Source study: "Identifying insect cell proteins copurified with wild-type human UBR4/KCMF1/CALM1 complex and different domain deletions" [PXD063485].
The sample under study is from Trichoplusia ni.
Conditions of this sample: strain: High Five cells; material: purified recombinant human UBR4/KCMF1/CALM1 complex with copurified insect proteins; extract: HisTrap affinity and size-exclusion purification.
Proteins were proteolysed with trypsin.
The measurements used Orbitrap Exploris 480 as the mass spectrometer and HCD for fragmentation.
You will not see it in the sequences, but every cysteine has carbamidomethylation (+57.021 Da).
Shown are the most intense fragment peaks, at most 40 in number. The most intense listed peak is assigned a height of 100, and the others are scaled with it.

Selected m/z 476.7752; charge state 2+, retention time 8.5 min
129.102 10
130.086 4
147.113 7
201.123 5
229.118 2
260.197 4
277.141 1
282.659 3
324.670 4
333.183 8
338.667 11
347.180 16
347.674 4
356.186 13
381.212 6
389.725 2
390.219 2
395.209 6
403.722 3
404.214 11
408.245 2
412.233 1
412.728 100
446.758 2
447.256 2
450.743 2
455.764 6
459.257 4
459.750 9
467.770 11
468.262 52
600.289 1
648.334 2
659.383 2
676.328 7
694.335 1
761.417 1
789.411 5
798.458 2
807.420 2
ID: HRRNELK [very strong, 99%]
Modified residues: none
Calculated mass: 951.5362 Da
Intensity explained: 44%
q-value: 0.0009
Protein match: Longitudinals lacking protein, isoforms F/I/K/T-like isoform X4 (LOC113498135, A0A7E5VZX1)
Location: 376-382
Taxon: Trichoplusia ni
Order taken from the database: R3-N4
Fragment matches: 147.113 y1 +K; 260.197 y2 +L; 659.383 y5 +RNE; 408.245 y6^2 +R; 282.659 b4^2; 347.180 b5^2 +E; 403.722 b6^2 +L; 129.102 y1-H2O; 130.086 y1-NH3; 798.458 y6-NH3; 277.141 b2-NH3; 676.328 b5-NH3; 338.667 b5-NH3^2; 789.411 b6-NH3; 395.209 b6-NH3^2; 467.770 precursor-H2O^2; 468.262 precursor-NH3^2